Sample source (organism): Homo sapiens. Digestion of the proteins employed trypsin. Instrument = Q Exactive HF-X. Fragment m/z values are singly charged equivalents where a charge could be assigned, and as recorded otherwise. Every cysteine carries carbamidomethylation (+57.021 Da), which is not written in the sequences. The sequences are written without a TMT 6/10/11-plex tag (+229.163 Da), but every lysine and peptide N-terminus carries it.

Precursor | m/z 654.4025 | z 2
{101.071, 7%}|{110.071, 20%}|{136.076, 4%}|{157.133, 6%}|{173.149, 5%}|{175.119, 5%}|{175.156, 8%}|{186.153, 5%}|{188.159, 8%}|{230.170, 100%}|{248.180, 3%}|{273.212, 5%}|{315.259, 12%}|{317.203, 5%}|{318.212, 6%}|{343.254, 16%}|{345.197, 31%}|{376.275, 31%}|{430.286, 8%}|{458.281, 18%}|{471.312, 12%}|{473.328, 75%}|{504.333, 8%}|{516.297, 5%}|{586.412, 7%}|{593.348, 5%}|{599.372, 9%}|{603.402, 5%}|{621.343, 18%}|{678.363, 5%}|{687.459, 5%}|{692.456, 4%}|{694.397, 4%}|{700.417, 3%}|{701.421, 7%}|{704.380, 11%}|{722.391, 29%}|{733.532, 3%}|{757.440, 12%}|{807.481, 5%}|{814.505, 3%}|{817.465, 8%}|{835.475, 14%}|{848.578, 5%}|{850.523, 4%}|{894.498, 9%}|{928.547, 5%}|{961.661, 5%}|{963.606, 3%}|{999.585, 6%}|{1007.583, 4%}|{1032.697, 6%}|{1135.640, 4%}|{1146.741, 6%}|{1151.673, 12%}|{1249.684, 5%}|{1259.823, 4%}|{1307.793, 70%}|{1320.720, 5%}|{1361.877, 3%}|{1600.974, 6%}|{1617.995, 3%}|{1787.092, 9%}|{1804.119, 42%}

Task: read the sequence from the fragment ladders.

The 2+ precursor ion, m/z 654.4025, has neutral mass 1306.790 Da.

The y ions, taken from the C-terminus, build up from water plus a proton (19.018):
y1 376.275: +357.257 = K(+229.16)
y2 473.328: +97.053 = P
y3 586.412: +113.084 = L/I
y4 687.459: +101.047 = T
y5 850.523: +163.064 = Y
y6 963.606: +113.083 = L/I
Subtracting the last y ion from MH+: 344.19 = D with the terminal +229.16

b ladder, read from the N-terminal end, beginning with a proton (1.007):
b1 345.197: +344.190 = D with the terminal +229.16
b2 458.281: +113.084 = L/I
b3 621.343: +163.062 = Y
b4 722.391: +101.048 = T
b5 835.475: +113.084 = L/I
Last b -> MH+ - H2O (whole peptide): 454.31 = perhaps K(+229.16) + P (order unknown)

Spectrum assigned to DLYTIPK (calc. 1306.790 Da). The ladders do not distinguish L from I.

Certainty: 99%
Annotated peaks: 136.076: immonium Y, 230.170: intact tag, 317.203: a1, 345.197: b1, 376.275: y1, 430.286: a2, 458.281: b2, 473.328: y2, 586.412: y3, 593.348: a3, 621.343: b3, 687.459: y4, 694.397: a4, 704.380: b4-H2O, 722.391: b4, 807.481: a5, 817.465: b5-H2O, 835.475: b5, 850.523: y5, 963.606: y6, 1307.793: precursor